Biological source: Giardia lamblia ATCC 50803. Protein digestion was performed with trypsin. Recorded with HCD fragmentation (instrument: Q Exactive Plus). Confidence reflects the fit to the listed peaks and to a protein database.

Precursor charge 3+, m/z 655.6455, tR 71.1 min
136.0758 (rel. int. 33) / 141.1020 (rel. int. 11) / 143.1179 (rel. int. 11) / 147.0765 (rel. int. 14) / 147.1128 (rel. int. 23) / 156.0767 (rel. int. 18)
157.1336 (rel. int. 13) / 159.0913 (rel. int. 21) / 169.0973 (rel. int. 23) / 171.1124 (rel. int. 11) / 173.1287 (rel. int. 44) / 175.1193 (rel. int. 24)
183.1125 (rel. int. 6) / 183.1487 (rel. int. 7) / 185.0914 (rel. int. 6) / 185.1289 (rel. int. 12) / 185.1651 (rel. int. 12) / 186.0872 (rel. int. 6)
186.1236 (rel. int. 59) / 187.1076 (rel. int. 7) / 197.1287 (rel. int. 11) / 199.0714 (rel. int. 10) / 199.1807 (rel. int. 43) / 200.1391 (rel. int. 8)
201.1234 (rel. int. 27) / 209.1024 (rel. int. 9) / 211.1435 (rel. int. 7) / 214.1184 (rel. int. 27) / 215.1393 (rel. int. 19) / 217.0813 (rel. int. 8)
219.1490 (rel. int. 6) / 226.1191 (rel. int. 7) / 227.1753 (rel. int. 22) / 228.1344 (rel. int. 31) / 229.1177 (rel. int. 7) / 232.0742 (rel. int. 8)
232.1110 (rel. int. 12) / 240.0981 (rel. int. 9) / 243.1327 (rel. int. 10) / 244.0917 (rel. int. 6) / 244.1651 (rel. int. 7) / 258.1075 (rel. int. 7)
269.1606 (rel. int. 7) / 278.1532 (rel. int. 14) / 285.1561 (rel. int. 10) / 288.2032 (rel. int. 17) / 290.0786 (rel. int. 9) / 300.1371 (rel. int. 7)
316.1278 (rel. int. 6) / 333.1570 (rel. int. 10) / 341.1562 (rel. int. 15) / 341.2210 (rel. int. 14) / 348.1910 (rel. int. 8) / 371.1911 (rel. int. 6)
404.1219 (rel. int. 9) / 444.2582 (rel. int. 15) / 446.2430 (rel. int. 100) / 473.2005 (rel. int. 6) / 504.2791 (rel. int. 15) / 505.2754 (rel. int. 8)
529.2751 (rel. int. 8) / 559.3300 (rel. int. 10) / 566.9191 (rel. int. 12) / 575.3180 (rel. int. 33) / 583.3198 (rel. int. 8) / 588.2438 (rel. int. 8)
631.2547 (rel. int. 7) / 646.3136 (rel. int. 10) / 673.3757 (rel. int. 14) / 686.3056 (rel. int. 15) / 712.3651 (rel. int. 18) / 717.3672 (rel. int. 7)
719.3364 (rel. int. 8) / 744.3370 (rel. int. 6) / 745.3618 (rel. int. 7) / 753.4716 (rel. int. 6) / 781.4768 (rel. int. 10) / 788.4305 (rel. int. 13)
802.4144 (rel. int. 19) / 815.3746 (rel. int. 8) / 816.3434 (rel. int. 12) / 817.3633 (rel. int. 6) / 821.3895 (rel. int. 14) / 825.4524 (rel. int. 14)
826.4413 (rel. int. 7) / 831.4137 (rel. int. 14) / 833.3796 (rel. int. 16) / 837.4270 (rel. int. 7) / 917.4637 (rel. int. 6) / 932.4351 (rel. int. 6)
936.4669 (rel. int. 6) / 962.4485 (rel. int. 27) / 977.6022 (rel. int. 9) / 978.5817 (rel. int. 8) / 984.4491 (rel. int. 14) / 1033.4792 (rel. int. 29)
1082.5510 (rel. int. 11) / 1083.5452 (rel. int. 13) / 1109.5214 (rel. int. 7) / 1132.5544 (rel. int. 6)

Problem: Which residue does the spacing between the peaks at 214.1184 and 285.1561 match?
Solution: A difference of 71.0377 is observed; it matches alanine (A), residue mass 71.0371.

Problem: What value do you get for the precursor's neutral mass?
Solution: Using (m/z − 1.00728) × 3, the mass is 1963.915 Da.

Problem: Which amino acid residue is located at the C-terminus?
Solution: The residue is lysine (K).

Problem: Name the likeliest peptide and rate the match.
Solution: NVAGQTDFVAC[+57.0215]ENIPAMK
Probability correct: 99%

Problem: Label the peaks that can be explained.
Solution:
y(1) 147.11
y(2) 278.15
y(4) 446.24
y(5) 559.33
y(6) 673.38
y(7) 802.41
y(8) 962.45
y(9) 1033.48
y(10) 1132.55
b(2) 214.12
b(3) 285.16
b(7) 686.31
b(8) 833.38
b(8)-H2O 815.37
b(8)-NH3 816.34
a(2) 186.12
internal VAG 228.13
internal PAM 300.14
internal C[+57.0215]EN 404.12

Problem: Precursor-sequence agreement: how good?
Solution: Taking 655.6450 as the calculated m/z, the error equals +0.8 ppm.

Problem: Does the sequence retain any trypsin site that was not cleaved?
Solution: Zero missed sites.

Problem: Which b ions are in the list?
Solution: b2, b3, b7 and b8.

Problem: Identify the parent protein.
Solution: FAD-dependent glycerol-3-phosphate dehydrogenase (GL50803_0016125, A8BBJ1, Giardia intestinalis), residues 1094 to 1111.